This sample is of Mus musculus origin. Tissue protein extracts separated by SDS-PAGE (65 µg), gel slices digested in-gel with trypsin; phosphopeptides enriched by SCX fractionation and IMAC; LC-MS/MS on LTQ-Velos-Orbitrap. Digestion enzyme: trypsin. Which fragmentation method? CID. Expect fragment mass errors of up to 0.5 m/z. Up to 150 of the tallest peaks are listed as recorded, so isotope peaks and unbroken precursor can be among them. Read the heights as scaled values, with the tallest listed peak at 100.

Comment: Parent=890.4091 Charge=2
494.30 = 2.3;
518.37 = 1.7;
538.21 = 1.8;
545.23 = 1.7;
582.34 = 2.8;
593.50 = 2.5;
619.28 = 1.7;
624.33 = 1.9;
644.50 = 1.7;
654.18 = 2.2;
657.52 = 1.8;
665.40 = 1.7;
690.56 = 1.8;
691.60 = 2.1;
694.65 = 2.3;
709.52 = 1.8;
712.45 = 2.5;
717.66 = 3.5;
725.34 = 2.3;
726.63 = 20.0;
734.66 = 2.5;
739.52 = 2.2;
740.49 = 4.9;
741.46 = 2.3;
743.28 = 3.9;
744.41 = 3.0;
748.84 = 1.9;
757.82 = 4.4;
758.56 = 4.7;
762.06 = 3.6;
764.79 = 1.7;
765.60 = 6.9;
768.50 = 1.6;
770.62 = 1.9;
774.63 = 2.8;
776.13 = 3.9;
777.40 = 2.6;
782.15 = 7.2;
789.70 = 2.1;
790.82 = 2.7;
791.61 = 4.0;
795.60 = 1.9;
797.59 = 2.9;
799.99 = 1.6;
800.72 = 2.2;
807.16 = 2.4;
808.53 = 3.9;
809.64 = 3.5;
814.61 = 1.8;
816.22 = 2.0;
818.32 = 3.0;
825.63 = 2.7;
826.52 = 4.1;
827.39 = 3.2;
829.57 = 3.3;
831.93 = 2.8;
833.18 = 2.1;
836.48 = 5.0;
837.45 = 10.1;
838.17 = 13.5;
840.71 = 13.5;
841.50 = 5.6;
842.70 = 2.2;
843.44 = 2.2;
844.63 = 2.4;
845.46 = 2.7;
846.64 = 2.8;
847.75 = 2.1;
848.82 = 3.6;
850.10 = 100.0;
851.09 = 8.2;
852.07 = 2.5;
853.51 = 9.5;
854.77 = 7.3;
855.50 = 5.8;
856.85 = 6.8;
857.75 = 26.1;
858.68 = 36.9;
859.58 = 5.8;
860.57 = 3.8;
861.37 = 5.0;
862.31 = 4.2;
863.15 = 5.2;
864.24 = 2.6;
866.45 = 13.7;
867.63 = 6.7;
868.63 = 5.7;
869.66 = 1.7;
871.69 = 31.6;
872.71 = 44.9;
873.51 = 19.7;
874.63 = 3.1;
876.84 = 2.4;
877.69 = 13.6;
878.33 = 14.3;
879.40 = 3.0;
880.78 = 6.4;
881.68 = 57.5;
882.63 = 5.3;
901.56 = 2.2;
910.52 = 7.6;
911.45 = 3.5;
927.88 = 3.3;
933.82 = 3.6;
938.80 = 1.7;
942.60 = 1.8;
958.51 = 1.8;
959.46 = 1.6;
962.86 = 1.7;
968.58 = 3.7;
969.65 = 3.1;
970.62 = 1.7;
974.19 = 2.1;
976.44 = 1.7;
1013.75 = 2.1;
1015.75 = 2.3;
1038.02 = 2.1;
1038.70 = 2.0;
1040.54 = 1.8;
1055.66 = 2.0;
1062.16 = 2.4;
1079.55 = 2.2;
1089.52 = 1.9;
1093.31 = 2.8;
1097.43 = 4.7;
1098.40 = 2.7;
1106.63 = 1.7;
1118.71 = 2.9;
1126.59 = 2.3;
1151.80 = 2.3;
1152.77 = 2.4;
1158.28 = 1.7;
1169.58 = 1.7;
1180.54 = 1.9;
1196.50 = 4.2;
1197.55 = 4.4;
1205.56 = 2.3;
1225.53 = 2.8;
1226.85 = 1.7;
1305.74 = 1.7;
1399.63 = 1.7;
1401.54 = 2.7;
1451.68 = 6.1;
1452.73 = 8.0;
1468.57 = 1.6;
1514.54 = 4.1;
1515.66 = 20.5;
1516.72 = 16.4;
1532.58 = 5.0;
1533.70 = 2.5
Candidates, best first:
1. QAEPEKEDIM[Oxidation]VMDTK - confident, 98%
Mods: oxidation on M10
Theoretical neutral mass: 1778.8067 Da
Error: -1.7 ppm
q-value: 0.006
Protein: Inositol 1,4,5-trisphosphate-gated calcium channel ITPR1 (Itpr1, P11881)
Measured neutral mass: 1778.804 Da
Order not shown by the fragments: Q1-E3, P4-E5, E7-D8, I9-V11, M12-D13, T14-K15
Identified fragments: 881.68 precursor-H2O^2, 1515.66 b13-NH3, 726.63 y12^2, 1516.72 b13-NH3 iso1, 853.51 y7, 1451.68 y12, 1532.58 b13, 1097.43 y9, 1225.53 y10, 1098.40 y9 iso1, 1533.70 b13 iso1, 494.30 y4, 1079.55 y9-H2O